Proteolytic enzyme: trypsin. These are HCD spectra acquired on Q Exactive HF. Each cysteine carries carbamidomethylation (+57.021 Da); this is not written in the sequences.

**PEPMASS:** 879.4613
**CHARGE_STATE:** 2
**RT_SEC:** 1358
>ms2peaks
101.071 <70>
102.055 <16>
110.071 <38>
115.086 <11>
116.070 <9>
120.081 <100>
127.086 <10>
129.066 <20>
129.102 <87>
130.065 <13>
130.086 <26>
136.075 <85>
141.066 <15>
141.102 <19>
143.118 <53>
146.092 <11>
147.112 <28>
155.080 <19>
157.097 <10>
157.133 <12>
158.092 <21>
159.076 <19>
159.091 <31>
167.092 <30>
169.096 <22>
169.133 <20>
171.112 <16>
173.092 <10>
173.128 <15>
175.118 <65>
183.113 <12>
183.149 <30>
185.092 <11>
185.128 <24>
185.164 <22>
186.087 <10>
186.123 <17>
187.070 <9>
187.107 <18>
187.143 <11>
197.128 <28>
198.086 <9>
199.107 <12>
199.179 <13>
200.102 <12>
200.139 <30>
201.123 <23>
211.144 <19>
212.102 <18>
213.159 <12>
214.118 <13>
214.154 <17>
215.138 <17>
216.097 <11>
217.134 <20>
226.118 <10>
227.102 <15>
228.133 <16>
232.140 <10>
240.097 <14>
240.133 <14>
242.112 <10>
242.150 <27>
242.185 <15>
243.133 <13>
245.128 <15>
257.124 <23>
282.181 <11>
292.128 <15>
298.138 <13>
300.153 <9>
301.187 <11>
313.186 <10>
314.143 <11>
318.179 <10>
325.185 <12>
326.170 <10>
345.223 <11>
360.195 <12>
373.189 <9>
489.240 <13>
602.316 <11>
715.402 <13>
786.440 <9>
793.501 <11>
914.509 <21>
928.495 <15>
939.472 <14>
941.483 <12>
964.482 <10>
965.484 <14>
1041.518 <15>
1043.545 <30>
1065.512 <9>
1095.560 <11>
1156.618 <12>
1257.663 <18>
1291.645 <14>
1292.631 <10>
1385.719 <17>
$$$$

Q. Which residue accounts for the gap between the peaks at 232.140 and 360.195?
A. gap=128.055; residue=glutamine (Q); residue mass=128.059

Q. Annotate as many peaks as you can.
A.
* 175.118 = y1 +R
* 232.140 = y2 +G
* 360.195 = y3 +Q
* 489.240 = y4 +E
* 602.316 = y5 +L
* 715.402 = y6 +L
* 786.440 = y7 +A
* 914.509 = y8 +Q
* 1043.545 = y9 +E
* 1257.663 = y11 +TI
* 1385.719 = y12 +Q
* 245.128 = b2 +ML
* 373.189 = b3 +Q
* 1156.618 = b10
* 158.092 = y1-NH3
* 217.134 = a2
* 101.071 = imm Q
* 102.055 = imm E

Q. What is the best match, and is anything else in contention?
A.
#1 MLQQTIEQALLEQGR: high

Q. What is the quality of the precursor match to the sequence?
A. Computed m/z 879.4644, giving -3.5 ppm error.

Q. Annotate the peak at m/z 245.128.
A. You are looking at b2 at m/z 245.128, which corresponds to the first 2 residues (ML), charge 1+.

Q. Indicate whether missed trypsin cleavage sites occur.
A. Zero missed sites.